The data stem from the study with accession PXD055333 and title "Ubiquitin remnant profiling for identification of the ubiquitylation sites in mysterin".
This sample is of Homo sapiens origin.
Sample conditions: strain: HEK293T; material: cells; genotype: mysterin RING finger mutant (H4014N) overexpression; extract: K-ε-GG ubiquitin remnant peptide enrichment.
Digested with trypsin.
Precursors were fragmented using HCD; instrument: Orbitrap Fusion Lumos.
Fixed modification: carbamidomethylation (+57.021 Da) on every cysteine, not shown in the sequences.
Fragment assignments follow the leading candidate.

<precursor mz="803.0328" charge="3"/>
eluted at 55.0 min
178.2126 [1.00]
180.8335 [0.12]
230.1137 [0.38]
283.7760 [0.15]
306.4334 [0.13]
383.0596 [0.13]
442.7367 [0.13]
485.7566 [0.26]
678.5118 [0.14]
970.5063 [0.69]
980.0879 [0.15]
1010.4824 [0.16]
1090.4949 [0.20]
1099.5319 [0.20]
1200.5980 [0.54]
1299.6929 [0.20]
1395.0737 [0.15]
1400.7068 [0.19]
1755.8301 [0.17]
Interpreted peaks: y7 970.5063, y7^2 485.7566, y9 +TE 1200.5980, y11 +TV 1400.7068, b2 +TQ 230.1137
Proposed peptide: TQCPTCCVTVTEPDLK(gg)NNR
Probability: 90%
Chemical formula: C95H159N31O36S3 | Theoretical neutral mass: 2406.0726 Da | Share of listed intensity explained: 40% | Bonds covered: 4 of 18 | Protein: E3 ubiquitin-protein ligase RAD18 (RAD18, Q9NS91) | Residues: 58-76 | Observed mass: 2406.077 Da | Order taken from the database: T1-Q2, C3-V8, T9-V10, T11-E12, P13-R19